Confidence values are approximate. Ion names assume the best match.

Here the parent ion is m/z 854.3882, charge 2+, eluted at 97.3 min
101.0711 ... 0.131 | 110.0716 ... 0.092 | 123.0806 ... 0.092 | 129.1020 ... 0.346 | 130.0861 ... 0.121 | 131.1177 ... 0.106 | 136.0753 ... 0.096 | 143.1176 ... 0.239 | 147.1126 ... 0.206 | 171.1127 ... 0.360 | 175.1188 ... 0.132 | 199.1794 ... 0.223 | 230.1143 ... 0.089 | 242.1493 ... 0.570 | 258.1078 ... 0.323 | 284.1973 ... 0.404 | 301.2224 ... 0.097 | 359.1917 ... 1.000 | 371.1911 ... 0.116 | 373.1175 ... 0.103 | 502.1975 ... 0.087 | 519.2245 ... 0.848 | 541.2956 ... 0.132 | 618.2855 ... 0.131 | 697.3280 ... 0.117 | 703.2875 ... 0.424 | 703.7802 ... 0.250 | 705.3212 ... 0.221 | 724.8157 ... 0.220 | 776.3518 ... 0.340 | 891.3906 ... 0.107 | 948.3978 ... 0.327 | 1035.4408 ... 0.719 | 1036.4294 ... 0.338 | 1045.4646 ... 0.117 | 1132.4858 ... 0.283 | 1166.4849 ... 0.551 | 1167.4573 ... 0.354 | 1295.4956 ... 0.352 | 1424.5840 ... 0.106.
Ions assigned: y1 +K 147.1126, y3 +PD 359.1917, y4 +C[+57.0215] 519.2245, y5 +V 618.2855, y6 +S 705.3212, y7 +A 776.3518, y8 +D 891.3906, y9 +G 948.3978, y10 +S 1035.4408, y11 +M 1166.4849, b2 +GL 171.1127, b3 +I 284.1973, b5 +QE 541.2956, y1-H2O 129.1020, y1-NH3 130.0861, y4-NH3 502.1975, y13-H2O^2 703.2875, y13-NH3^2 703.7802, a2 143.1176, internal QE-CO 230.1143, internal IQ 242.1493, internal QE 258.1078, internal IQE 371.1911, internal C[+57.0215]PD 373.1175, Imm-Q 101.0711
Leading candidate: GLIQEMSGDASVC[+57.0215]PDK selected as M+1
Confidence: good
Close rivals: none close
Organism: Homo sapiens | Precursor neutral mass: 1706.762 Da (M+1 peak) | Residues the ladder does not order: G1-L2, Q4-E5, P14-D15

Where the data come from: Sample organism: Homo sapiens. Conditions of this sample: strain: primary erythroid progenitor (CFU-E) cells; material: whole cell lysate; clinical group: healthy donor; treatment: unstimulated, growth factor deprived; method: label-free LC-MS/MS, Q Exactive. enzyme=trypsin. Fragmentation | HCD.